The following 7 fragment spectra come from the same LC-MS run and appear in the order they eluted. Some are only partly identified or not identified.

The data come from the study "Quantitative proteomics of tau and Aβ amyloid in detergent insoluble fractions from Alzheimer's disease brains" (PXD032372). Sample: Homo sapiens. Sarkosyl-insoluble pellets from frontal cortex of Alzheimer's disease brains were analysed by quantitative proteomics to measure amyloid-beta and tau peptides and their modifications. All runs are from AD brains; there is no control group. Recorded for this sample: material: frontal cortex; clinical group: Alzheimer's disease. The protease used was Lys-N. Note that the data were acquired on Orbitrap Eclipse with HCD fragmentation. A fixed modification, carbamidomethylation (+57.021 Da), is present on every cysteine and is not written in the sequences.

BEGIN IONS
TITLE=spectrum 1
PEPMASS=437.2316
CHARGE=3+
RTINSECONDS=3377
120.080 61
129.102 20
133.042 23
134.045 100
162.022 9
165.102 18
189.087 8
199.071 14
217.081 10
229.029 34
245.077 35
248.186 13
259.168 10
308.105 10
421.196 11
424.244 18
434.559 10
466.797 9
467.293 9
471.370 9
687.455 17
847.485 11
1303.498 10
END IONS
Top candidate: KKAVLFCLSED
Assignment confidence: high, 90%
Could also be: n/a
Peak identities: 120.080 imm F, 129.102 b2²⁺, 133.042 imm C(cam), 134.045 y1, 189.087 internal SE-CO, 199.071 internal SE-H2O, 217.081 internal SE, 245.077 y2-H2O, 308.105 internal FC, 424.244 b7²⁺, 687.455 b6, 847.485 b7

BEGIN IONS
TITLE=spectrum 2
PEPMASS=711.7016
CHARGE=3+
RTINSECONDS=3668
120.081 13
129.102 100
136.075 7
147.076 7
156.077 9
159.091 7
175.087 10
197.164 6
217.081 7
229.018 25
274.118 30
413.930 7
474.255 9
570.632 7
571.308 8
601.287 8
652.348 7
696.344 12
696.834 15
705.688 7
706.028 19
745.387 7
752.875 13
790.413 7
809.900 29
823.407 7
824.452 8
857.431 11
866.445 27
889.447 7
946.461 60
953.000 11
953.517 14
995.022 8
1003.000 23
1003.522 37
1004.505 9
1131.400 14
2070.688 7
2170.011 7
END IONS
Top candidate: KLCLNICVGESGDRLTRAA
Assignment confidence: high, 90%
Could also be: n/a
Peak identities: 696.344 y13²⁺, 705.688 p-H2O³⁺, 706.028 p-NH3³⁺, 752.875 y14²⁺, 809.900 y15²⁺, 857.431 y16-H2O²⁺, 866.445 y16²⁺, 946.461 y17²⁺, 1003.000 y18²⁺

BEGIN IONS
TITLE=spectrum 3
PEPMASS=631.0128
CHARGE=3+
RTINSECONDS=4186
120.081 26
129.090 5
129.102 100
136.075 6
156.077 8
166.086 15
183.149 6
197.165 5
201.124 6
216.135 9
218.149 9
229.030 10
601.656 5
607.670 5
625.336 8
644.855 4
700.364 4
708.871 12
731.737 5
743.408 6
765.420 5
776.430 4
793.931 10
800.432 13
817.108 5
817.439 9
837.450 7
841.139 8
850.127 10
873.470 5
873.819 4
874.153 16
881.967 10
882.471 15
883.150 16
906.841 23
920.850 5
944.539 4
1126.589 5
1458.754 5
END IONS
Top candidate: KYNQLLRIEEELGSKA
Assignment confidence: high, 90%
Could also be: n/a
Peak identities: 136.075 imm Y, 201.124 y2-NH3, 218.149 y2, 625.336 p-NH3³⁺, 700.364 b11-NH3²⁺, 708.871 b11²⁺, 743.408 y13²⁺, 765.420 b12²⁺, 793.931 b13²⁺, 800.432 y14²⁺, 837.450 b14²⁺, 873.470 y15-NH3²⁺, 881.967 y15²⁺, 882.471 y15²⁺ isotope

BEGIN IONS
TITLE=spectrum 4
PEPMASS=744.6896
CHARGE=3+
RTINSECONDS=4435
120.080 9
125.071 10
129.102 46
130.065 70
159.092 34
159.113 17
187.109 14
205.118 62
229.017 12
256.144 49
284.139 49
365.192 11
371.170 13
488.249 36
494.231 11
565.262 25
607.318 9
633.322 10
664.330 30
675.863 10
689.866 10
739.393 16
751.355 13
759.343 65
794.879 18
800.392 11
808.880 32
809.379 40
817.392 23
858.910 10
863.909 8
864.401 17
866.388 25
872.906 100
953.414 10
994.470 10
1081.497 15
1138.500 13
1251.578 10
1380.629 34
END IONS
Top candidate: KASYDVSDSGQLEHVQPWSV
Assignment confidence: very high, 99%
Could also be: n/a
Peak identities: 159.092 imm W, 187.109 y2-H2O, 205.118 y2, 256.144 internal PW-CO, 284.139 internal PW, 365.192 internal HVQ, 371.170 internal PWS, 488.249 y4, 494.231 internal EHVQ, 565.262 b5, 664.330 b6, 751.355 b7, 759.343 b14²⁺, 808.880 b15²⁺, 809.379 b15²⁺ isotope, 863.909 b16-H2O²⁺, 864.401 b16-NH3²⁺, 866.388 b8, 872.906 b16²⁺, 953.414 b9, 1138.500 b11, 1251.578 b12, 1380.629 b13

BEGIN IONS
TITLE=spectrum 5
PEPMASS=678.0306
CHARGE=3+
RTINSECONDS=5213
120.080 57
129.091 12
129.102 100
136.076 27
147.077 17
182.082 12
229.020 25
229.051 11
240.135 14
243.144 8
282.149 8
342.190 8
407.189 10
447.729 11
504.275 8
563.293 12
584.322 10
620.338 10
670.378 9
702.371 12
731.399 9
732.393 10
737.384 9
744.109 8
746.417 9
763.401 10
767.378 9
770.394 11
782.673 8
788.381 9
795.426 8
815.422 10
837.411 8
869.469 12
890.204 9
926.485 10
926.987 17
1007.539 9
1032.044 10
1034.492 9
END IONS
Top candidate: KEPAHLMSLFGGKPMIIY
Assignment confidence: high, 90%
Could also be: n/a
Peak identities: 120.080 imm F, 136.076 imm Y, 182.082 y1, 240.135 b2-H2O, 243.144 internal GGK, 282.149 b5²⁺, 447.729 b8²⁺, 504.275 b9²⁺, 563.293 b5, 795.426 y14-NH3²⁺, 869.469 b16²⁺, 1007.539 b9

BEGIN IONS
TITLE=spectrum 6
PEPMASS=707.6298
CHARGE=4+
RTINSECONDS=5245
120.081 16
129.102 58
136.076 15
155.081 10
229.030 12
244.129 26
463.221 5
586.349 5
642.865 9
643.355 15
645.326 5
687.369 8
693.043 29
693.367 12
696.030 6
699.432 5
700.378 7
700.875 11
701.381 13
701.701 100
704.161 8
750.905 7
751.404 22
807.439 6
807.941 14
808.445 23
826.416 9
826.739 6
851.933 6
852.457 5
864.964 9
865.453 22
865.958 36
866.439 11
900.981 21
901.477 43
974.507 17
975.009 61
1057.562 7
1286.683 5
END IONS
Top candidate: KGSKSPDLLMYQGPPDTAEIIKTLPQ
Assignment confidence: low, 60%
Could also be: something else (low, 40%)
Peak identities: 136.076 imm Y, 244.129 y2, 586.349 y5, 699.432 y6, 852.457 y23³⁺, 1057.562 b10

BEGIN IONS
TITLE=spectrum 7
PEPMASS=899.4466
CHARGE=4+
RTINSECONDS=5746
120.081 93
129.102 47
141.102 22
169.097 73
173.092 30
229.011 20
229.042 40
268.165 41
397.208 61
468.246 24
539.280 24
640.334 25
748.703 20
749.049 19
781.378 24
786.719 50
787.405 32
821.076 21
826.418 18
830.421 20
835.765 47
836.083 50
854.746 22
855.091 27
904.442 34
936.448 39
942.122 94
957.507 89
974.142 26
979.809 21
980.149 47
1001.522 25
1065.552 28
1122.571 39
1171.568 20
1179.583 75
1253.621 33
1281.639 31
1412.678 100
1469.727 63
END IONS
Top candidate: KAAMRETWLSENQRLVSQDNFGFDLPAVEAAT
Assignment confidence: low, 60%
Could also be: something else (low, 40%)
Peak identities: 120.081 imm F, 141.102 internal PA-CO, 169.097 internal PA, 173.092 y2-H2O, 268.165 internal PAV, 397.208 internal DLPA, 468.246 internal PAVEA, 539.280 internal PAVEAA, 640.334 y7-H2O, 748.703 b19³⁺, 786.719 b20³⁺, 854.746 b22³⁺, 942.122 b24³⁺, 957.507 b16²⁺, 979.809 b25³⁺, 980.149 b25³⁺ isotope, 1122.571 b19²⁺, 1179.583 b20²⁺, 1281.639 b22²⁺, 1412.678 b24²⁺